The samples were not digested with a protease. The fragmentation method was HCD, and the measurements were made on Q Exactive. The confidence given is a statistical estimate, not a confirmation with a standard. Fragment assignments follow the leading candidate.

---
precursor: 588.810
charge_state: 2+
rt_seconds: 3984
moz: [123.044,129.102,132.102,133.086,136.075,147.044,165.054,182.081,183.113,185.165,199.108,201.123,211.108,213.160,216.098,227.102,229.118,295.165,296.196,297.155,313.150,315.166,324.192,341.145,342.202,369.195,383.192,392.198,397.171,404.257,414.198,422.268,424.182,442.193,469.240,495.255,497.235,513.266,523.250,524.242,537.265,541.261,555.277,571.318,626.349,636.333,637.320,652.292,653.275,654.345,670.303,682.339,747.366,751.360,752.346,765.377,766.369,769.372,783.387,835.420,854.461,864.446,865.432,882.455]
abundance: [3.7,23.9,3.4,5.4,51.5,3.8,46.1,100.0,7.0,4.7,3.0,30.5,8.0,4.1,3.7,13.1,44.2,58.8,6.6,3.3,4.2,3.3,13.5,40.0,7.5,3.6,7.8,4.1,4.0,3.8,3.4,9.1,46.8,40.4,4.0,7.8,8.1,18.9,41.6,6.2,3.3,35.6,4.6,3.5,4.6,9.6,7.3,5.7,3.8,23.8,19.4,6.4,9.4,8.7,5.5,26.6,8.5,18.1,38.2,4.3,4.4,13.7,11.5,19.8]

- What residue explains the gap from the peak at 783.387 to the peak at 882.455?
  The residue matching the gap of 99.068 is valine (V), residue mass 99.068.

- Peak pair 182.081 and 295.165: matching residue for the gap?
  The spacing of 113.084 matches leucine or isoleucine (L/I), whose residue mass is 113.084.

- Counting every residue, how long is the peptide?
  It has 10 residues.

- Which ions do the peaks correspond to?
  182.081: y(1)
295.165: y(2)
136.075: immonium Y
229.118: b(2)
442.193: int. PENT
341.145: int. PEN
783.387: b(7)
541.261: int. PENTV
201.123: a(2)
765.377: b(7)-H2O
654.345: a(6)
882.455: b(8)
864.446: b(8)-H2O
324.192: b(3)-H2O
227.102: int. PE
865.432: b(8)-NH3
211.108: b(2)-H2O
342.202: b(3)
682.339: b(6)
185.165: int. VI-CO
854.461: a(8)
835.420: y(7)
213.160: int. VI
216.098: int. NT
315.166: int. NTV
297.155: int. NTV-H2O
199.108: int. PE-CO

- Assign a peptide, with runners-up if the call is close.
  EVIPENTVIY, 99%

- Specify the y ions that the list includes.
  y1, y2 and y7.